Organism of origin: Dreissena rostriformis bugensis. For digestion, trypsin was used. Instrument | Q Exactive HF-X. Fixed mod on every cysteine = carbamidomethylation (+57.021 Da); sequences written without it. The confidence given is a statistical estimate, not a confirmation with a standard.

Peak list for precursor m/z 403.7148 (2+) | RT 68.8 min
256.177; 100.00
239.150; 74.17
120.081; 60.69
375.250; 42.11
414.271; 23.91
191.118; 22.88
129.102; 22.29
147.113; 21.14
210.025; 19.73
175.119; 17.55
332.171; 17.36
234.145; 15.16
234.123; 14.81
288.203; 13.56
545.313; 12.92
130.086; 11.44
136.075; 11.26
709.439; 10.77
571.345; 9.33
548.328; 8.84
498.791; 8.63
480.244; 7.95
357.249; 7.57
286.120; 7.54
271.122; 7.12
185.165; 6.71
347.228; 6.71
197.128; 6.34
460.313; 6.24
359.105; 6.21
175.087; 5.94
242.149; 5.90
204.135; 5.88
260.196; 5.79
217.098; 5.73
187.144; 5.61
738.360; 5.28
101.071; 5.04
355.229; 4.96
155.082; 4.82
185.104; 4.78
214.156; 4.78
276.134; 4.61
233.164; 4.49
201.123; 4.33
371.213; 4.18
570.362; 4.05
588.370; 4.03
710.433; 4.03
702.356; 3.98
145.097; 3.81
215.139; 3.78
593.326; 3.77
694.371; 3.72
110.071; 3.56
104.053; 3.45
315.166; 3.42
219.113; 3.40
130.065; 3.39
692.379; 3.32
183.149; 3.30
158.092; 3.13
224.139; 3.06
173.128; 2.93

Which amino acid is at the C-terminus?
Lysine, symbol K.

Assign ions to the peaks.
{"imm(M)": 104.053, "imm(F)": 120.081, "y1-H2O+": 129.102, "y1-NH3+": 130.086, "y1+": 147.113, "a2+": 234.123, "y2+": 260.196, "int. MGP": 286.120, "y3+": 357.249, "y4+": 414.271, "y5+": 545.313, "y6+": 692.379}

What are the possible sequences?
NFMGPLK
Chance of being right: 99%

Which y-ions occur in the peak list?
y1, y2, y3, y4, y5 and y6.

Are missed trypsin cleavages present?
None were missed.

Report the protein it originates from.
Ribosomal protein L3 (DPMN_024036, A0A9D4LP06, Dreissena polymorpha), residues 387 to 393.

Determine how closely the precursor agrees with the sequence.
m/z (calc) = 403.7151; error = -0.7 ppm.